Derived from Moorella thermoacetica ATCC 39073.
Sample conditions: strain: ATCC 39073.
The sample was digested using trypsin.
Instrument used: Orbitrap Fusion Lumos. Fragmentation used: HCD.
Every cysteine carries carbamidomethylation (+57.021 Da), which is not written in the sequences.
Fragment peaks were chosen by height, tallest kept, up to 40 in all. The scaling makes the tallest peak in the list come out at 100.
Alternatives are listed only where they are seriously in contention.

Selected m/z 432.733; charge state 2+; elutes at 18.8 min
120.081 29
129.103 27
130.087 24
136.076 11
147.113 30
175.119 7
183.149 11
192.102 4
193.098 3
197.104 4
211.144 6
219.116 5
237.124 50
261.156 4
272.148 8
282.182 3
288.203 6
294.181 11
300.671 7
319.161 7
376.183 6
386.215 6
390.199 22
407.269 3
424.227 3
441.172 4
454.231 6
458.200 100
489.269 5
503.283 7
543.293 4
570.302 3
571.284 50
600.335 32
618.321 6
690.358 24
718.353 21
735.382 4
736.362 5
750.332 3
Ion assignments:
147.113 → y1 +K
294.181 → y2 +F
407.269 → y3 +I
458.200 → b4
571.284 → b5 +I
718.353 → b6 +F
129.103 → y1-H2O
130.087 → y1-NH3
197.104 → b2-NH3
441.172 → b4-NH3
543.293 → a5
690.358 → a6
120.081 → Imm-F
Candidate peptides:
1) GREDIFK (fairly confident)
Modifications: none
Monoisotopic mass: 863.4501 Da
Intensity explained: 58%
Probable second peptide in the scan: TYPIAGDK, charge 2, m/z 432.73; its peaks: y3 319.161, y4 390.199, y5 503.283, y6 600.335